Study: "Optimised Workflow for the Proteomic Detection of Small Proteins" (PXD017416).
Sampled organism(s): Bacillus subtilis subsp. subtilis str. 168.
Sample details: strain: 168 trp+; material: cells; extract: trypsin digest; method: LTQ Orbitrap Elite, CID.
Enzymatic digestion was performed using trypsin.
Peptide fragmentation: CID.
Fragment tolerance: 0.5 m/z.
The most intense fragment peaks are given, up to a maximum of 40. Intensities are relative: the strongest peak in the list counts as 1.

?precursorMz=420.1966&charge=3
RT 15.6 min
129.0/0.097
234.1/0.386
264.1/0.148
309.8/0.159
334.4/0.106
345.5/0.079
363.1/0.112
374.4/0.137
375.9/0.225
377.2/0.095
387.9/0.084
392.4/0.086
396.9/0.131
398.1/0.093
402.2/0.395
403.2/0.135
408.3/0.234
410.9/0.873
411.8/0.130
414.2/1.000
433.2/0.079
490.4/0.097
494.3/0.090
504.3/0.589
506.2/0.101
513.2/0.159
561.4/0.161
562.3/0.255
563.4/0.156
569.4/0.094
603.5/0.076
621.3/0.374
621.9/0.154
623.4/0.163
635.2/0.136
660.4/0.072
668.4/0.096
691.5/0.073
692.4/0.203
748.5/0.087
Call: QQHIEEMESK
Match confidence: 0.99
Elemental formula: C51H83N15O20S
Monoisotopic mass: 1257.5660 Da
Precursor mass error: +1.6 ppm
Bond coverage: 5 of 9
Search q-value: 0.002
Protein's organism: Bacillus subtilis
Measured neutral mass: 1257.568 Da
Stretches of unproven order: Q1-H3, I4-E5, S9-K10
Peak assignments:
234.1 y(2)
363.1 y(3)
494.3 y(4)
623.4 y(5)
433.2 y(7)^2
513.2 b(8)^2
309.8 b(5)-H2O^2
504.3 b(8)-H2O^2
129.0 y(1)-H2O or b(2)^2
414.2 precursor-H2O^3